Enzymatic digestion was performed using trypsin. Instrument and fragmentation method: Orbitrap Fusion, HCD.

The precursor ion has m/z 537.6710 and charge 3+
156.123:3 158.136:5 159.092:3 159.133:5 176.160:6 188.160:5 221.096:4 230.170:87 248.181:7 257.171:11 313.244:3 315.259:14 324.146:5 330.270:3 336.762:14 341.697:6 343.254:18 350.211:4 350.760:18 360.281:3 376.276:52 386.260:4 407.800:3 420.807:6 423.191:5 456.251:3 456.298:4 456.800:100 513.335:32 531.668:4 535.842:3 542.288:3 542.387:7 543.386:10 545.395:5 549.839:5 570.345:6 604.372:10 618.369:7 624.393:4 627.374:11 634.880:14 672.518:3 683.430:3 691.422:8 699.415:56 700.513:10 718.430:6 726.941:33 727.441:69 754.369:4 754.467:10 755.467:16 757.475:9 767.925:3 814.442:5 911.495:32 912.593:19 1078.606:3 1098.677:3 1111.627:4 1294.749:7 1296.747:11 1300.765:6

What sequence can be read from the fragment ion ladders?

The precursor appears at m/z 537.6710 with charge 3+; its neutral mass is 1609.991 Da.

y series, reading in from the C-terminus, initial value water plus a proton (19.018):
y1 376.276: +357.258 = K(+229.16)
y2 513.335: +137.059 = H
y3 699.415: +186.080 = W
y4 814.442: +115.027 = D
y5 911.495: +97.053 = P
End of the y ladder to MH+: 699.50 = possibly K(+229.16) + L/I, after taking off the terminal +229.16

b ions, from the N-terminus, starting at a proton (1.007):
b1 343.254: +342.247 = L/I with the terminal +229.16
b2 700.513: +357.259 = K(+229.16)
b4 912.593: +212.080 = possibly D + P
b5 1098.677: +186.084 = W
Gap between the last b ion and the whole peptide (MH+, less water): 494.31 = possibly H + K(+229.16)

The matching peptide is (+229.16)-IK(+229.16)PDWHK(+229.16); 1609.991 Da is its calculated mass. Note that the steps do not separate L from I.

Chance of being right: 0.99
Peaks accounted for:
- y1, 376.276
- y2, 513.335
- y2^2, 257.171
- y3, 699.415
- y3^2, 350.211
- y4, 814.442
- y5, 911.495
- y5^2, 456.251
- y6^2, 634.880
- b1, 343.254
- b2, 700.513
- b2^2, 350.760
- b4, 912.593
- b4^2, 456.800
- b5, 1098.677
- b5^2, 549.839
- b6^2, 618.369
- y3-NH3^2, 341.697
- a1, 315.259
- a2, 672.518
- p-H2O^3, 531.668
- int WH, 324.146
- int K(+229.16)PD, 570.345
- Imm-W, 159.092
- cleaved tag, 230.170